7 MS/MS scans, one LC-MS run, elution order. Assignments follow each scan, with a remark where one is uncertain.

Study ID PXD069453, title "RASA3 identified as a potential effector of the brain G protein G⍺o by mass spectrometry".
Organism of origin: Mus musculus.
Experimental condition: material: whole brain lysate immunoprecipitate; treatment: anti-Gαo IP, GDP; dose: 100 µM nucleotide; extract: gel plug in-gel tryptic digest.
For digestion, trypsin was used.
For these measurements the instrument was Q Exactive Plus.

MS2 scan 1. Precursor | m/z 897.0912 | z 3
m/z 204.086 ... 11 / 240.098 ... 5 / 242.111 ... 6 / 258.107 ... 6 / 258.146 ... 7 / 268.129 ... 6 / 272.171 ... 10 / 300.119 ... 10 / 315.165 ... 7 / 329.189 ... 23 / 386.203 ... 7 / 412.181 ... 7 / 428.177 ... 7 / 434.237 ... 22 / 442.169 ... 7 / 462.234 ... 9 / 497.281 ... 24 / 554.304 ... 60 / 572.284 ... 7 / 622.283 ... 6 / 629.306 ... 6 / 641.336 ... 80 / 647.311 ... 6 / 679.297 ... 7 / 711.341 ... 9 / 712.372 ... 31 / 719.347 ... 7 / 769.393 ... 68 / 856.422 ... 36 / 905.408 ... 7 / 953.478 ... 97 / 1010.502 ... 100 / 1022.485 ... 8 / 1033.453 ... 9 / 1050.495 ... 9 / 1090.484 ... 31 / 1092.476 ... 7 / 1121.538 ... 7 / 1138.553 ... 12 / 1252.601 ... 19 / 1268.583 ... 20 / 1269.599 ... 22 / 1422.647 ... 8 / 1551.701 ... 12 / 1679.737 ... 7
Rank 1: not identified
Observed mass: 2688.252 Da

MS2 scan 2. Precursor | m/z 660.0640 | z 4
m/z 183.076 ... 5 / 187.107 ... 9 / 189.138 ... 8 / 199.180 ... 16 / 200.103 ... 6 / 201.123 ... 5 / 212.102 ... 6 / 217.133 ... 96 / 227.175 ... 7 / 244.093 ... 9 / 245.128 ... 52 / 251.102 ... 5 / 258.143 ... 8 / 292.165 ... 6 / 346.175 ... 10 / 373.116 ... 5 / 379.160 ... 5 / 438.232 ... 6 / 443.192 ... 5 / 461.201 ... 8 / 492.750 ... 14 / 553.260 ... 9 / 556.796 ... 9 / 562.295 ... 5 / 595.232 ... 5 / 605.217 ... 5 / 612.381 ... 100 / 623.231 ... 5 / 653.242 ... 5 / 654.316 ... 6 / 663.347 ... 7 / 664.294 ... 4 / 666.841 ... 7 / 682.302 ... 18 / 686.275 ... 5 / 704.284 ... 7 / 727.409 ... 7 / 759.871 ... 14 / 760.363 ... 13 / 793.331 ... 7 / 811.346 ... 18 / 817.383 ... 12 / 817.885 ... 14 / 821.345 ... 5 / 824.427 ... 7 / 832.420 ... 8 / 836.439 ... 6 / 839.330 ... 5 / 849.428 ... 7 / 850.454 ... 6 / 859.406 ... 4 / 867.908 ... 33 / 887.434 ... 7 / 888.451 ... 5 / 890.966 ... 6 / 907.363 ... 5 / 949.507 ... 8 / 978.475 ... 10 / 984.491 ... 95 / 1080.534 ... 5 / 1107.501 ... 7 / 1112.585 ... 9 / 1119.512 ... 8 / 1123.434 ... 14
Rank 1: LLTQHENIKN[Deamidated]EIDNYEEDYQK
Match confidence: low
Other contenders: LLTQHENIKNEIDN[Deamidated]YEEDYQK [very low]
Observed mass: 2636.227 Da
Interpreted peaks (first sequence): a2 at 199.180, b2 at 227.175, y2-NH3 at 258.143, y3 at 438.232, y4 at 553.260, y5-H2O at 664.294, y5 at 682.302, y6-H2O at 793.331, y6 at 811.346, b14²⁺ at 832.420, b8 at 949.507, b16²⁺ at 978.475

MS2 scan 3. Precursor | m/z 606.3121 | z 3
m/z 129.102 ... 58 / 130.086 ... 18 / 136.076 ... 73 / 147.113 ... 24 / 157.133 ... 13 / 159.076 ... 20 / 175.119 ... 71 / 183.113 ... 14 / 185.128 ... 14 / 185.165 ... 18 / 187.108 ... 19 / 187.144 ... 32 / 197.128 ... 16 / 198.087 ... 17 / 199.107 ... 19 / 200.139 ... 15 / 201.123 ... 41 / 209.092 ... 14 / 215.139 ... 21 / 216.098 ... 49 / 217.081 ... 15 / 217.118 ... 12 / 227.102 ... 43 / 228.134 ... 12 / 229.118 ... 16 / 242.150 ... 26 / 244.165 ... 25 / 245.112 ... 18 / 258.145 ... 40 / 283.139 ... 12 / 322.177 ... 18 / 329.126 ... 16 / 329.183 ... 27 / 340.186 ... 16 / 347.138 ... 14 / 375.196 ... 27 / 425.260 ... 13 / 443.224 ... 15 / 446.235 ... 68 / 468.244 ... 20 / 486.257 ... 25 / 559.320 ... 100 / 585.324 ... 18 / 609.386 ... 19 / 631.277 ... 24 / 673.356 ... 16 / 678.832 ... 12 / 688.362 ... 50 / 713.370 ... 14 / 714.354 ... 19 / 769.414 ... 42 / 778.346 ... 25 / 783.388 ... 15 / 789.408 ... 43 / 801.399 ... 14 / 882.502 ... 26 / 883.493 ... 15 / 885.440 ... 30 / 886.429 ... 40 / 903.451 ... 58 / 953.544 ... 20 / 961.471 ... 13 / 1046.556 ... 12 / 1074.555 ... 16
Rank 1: [Acetyl]-TTLQVDTLNTELAAER
Match confidence: moderate
Observed mass: 1815.914 Da
Interpreted peaks: internal LA-CO at 157.133, y1 at 175.119, internal LA at 185.128, internal TL-CO at 187.144, internal TL-H2O at 197.128, internal NT-H2O at 198.087, internal QV-CO at 200.139, internal TL at 215.139, internal NT at 216.098, internal DT at 217.081, a2 at 217.118, b2-H2O at 227.102, internal QV at 228.134, internal LQ at 242.150, b2 at 245.112, internal TLN at 329.183, b3-H2O at 340.186, y3 at 375.196, y8-H2O²⁺ at 443.224, y4 at 446.235, b4-H2O at 468.244, b4 at 486.257, y5 at 559.320, b5 at 585.324, y6 at 688.362, b7-H2O at 783.388, y7 at 789.408, b7 at 801.399, y8-H2O at 885.440, y8-NH3 at 886.429, y8 at 903.451

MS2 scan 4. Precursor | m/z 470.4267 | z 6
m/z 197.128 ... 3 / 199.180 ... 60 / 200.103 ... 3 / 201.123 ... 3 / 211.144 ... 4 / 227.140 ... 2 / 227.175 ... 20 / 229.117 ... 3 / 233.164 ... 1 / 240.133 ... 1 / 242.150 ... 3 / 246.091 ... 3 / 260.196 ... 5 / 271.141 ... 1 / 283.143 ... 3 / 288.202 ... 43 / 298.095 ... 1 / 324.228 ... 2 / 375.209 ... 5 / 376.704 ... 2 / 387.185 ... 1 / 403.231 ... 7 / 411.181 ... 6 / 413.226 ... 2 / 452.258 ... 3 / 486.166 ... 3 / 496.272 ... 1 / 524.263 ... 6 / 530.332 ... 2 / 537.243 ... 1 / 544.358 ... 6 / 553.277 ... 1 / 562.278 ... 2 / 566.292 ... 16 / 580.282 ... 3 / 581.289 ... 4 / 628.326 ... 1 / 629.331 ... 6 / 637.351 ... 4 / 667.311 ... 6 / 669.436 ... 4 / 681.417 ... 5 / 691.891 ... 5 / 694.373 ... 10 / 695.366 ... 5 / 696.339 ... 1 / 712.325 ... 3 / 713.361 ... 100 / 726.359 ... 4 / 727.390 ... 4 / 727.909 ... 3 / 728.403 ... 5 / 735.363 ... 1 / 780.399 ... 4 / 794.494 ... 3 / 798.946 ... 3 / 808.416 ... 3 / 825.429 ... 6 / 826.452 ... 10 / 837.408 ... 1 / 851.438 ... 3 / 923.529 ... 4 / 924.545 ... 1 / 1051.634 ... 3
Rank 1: GISLSHQNLAAQAAATTEKELHQLKR selected as M+2
Match confidence: high
Formula: C120H203N39O39
Intensity explained: 6%
Observed mass: 2816.517 Da (M+2 peak)
Order taken from the database: G1-N8, L9-A15, T16-E18, Q23-R26
Interpreted peaks: b3-H2O at 240.133, y4 at 544.358, y5 at 681.417, y11²⁺ at 691.891, y6 at 794.494, b8 at 837.408, y7 at 923.529, y8 at 1051.634

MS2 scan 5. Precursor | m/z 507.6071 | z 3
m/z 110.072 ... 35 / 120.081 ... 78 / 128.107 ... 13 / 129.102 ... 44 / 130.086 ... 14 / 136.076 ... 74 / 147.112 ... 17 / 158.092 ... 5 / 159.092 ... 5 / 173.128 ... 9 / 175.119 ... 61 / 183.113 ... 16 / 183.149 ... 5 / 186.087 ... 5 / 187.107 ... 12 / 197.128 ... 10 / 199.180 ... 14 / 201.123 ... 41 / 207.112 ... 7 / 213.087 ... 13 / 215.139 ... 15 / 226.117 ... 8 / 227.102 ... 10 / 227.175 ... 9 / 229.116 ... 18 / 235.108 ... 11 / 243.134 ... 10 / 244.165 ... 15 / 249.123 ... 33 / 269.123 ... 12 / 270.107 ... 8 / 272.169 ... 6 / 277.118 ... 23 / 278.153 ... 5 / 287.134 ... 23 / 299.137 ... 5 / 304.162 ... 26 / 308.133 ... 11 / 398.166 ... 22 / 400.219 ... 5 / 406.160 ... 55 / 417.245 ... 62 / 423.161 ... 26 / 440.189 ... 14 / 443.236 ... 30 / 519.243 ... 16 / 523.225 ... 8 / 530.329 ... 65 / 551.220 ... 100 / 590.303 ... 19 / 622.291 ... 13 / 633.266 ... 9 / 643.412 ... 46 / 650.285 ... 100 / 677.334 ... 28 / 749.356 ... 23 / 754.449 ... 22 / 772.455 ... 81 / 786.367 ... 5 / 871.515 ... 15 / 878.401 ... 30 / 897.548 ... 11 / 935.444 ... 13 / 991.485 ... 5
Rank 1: [Delta:H(2)C(2)]-SGHDQVVELLLER
Match confidence: moderate
Observed mass: 1519.799 Da
Interpreted peaks: immonium H at 110.072, y1-NH3 at 158.092, y1 at 175.119, internal LL-CO at 199.180, internal VE-CO at 201.123, internal EL-CO at 215.139, internal LL at 227.175, internal VE at 229.116, internal EL at 243.134, y2-NH3 at 287.134, y2 at 304.162, b3 at 308.133, y3-NH3 at 400.219, y3 at 417.245, b4 at 423.161, a5 at 523.225, y4 at 530.329, b5 at 551.220, a6 at 622.291, b6-NH3 at 633.266, y5 at 643.412, b6 at 650.285, b7 at 749.356, y6-H2O at 754.449, y6 at 772.455, y7 at 871.515, b8 at 878.401, b9 at 991.485

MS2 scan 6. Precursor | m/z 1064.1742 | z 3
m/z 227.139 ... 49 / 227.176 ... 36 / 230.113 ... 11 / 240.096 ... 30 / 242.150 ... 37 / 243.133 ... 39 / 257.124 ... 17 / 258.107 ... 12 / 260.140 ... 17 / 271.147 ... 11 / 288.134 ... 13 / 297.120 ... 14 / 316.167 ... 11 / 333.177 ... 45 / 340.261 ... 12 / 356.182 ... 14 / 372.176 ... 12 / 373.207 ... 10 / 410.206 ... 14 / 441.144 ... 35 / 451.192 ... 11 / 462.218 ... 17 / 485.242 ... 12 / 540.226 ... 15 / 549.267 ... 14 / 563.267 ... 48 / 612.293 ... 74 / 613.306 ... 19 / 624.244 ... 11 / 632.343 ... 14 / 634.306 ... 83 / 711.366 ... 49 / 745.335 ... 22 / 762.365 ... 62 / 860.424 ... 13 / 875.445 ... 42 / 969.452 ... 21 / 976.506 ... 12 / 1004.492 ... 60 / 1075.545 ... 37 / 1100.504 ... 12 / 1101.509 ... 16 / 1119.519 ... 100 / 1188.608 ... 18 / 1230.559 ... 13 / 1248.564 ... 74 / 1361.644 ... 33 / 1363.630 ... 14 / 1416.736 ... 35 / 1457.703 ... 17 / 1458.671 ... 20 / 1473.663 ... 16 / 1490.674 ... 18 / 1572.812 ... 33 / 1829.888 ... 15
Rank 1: [Carbamyl]-ALEQQVEEMKTQLEELEDELQATEDAK
Match confidence: low
Other contenders: ALEQQVEEMK[Carbamyl]TQLEELEDELQATEDAK [very low]
Observed mass: 3189.501 Da
Interpreted peaks (first sequence): internal TQ at 230.113, internal EQ-H2O at 240.096, internal QL at 242.150, internal LE at 243.133, internal QQ at 257.124, internal EQ at 258.107, y3 at 333.177, internal LEE at 372.176, y4 at 462.218, b4 at 485.242, y5 at 563.267, b5 at 613.306, y6 at 634.306, y7-NH3 at 745.335, y7 at 762.365, y8 at 875.445, y9 at 1004.492, b9 at 1101.509, y10 at 1119.519, y11-H2O at 1230.559, y11 at 1248.564, y12 at 1361.644, b12 at 1458.671, y13-NH3 at 1473.663, y13 at 1490.674, b15 at 1829.888

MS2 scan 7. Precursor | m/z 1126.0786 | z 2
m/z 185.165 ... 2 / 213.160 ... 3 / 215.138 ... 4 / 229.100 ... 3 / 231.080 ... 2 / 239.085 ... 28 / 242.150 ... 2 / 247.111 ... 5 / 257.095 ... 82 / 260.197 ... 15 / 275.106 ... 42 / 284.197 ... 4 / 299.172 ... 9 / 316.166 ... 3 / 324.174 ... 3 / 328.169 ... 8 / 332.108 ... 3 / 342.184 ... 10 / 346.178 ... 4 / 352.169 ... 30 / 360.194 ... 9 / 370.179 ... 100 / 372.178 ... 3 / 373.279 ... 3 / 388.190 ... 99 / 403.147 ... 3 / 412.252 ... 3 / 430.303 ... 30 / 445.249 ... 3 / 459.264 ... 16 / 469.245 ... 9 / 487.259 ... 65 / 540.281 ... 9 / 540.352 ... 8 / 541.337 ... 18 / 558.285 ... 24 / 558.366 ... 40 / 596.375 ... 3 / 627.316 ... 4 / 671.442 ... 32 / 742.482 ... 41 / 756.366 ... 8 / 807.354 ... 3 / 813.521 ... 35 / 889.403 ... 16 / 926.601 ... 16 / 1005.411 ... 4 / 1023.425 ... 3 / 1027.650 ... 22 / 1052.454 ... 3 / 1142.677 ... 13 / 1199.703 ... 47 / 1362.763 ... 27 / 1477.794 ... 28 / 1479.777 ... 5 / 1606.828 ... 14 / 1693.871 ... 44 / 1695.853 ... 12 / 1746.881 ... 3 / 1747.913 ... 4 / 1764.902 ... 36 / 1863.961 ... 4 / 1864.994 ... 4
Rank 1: [Acetyl]-MTLVASEDYGDTLAAIQGLLK
Match confidence: moderate
Observed mass: 2250.143 Da
Interpreted peaks: internal LV-CO at 185.165, internal LV at 213.160, internal TL at 215.138, internal IQ at 242.150, a2 at 247.111, b2-H2O at 257.095, y2 at 260.197, b2 at 275.106, internal LVA at 284.197, internal IQG at 299.172, internal SED at 332.108, a3 at 360.194, b3-H2O at 370.179, y3 at 373.279, b3 at 388.190, internal ASED at 403.147, internal IQGL at 412.252, y4 at 430.303, a4 at 459.264, b4-H2O at 469.245, b4 at 487.259, b5-H2O at 540.281, y5-NH3 at 541.337, y5 at 558.366, b6-H2O at 627.316, y6 at 671.442, y7 at 742.482, b7-H2O at 756.366, y8 at 813.521, b8 at 889.403, y9 at 926.601, y10 at 1027.650, b9 at 1052.454, y11 at 1142.677, y12 at 1199.703, y13 at 1362.763, y14 at 1477.794, y15 at 1606.828, y16 at 1693.871, y17-H2O at 1746.881, y17 at 1764.902, y18 at 1863.961